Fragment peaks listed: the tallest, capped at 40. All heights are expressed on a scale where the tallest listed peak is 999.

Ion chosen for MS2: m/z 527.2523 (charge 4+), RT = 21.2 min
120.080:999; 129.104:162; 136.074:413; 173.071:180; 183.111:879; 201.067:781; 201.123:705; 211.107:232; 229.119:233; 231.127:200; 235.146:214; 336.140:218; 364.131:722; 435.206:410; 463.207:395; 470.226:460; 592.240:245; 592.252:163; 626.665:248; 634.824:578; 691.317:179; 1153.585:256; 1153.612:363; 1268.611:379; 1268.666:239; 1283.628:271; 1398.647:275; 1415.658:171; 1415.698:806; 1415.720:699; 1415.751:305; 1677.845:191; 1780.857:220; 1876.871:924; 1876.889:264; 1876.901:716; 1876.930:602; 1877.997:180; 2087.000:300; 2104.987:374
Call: EVPCYVFDEELRKHDLN (0.90)
Mods: none
Monoisotopic mass: 2104.9888 Da
Mass error: -4.1 ppm
Source protein: Cation-independent mannose-6-phosphate receptor (IGF2R, P11717)
Location: 171-187
Protein's organism: Homo sapiens
Measured neutral mass: 2104.980 Da
Stretches of unproven order: E1-V2, E9-N17
Fragment annotation: 1153.585 y(9)+ | 1268.611 y(10)+ | 634.824 y(10)++ | 1415.698 y(11)+ | 1677.845 y(13)+ | 1780.857 y(14)+ | 470.226 y(15)++++ | 229.119 b(2)+ | 592.240 b(5)+ | 691.317 b(6)+ | 1398.647 y(11)-NH3+ | 211.107 b(2)-H2O+ | 201.123 a(2)+ | 364.131 int PCY | 463.207 int VPCY | 120.080 Imm-F | 136.074 Imm-Y

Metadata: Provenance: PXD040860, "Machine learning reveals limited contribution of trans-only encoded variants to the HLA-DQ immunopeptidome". The biological material was derived from Homo sapiens. Recorded for this sample: run type: fraction series; strain: IHW09060; material: HLA-homozygous B lymphoblastoid cells; medium: RPMI with 15% fetal bovine serum and sodium pyruvate; extract: HLA-DQ-bound peptides (SPVL3 antibody affinity eluate); fraction: RP-HPLC fraction 23. No enzymatic digestion preceded the measurement of these peptides. Instrument used: TripleTOF 5600.